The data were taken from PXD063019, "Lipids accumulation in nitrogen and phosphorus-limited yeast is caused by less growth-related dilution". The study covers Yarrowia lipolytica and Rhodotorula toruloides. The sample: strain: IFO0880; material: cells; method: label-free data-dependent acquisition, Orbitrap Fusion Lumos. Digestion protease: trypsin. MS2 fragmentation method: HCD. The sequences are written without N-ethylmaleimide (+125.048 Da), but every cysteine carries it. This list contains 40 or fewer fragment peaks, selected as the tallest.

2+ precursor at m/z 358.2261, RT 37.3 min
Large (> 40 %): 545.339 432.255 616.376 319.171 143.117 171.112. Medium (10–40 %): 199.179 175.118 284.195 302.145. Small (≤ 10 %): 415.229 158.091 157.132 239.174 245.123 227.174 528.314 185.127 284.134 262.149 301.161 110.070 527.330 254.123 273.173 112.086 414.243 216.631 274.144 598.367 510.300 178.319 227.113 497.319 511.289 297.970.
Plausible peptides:
- VALLGSR (0.95)
Formula: C31H58N10O9
Precursor error: -1.6 ppm
Explained intensity: 96%
Bond coverage: 6 of 6
Neutral mass: 714.438 Da
Peak labels: 175.118 y1, 262.149 y2, 319.171 y3, 432.255 y4, 216.631 y4 2+, 545.339 y5, 273.173 y5 2+, 616.376 y6, 171.112 b2, 284.195 b3, 158.091 y1-NH3, 245.123 y2-NH3, 301.161 y3-H2O, 302.145 y3-NH3, 414.243 y4-H2O, 415.229 y4-NH3, 527.330 y5-H2O, 528.314 y5-NH3, 598.367 y6-H2O, 143.117 a2, 157.132 AL-CO internal, 185.127 AL internal, 199.179 LL-CO internal, 227.174 LL internal, 112.086 Imm-R-NH3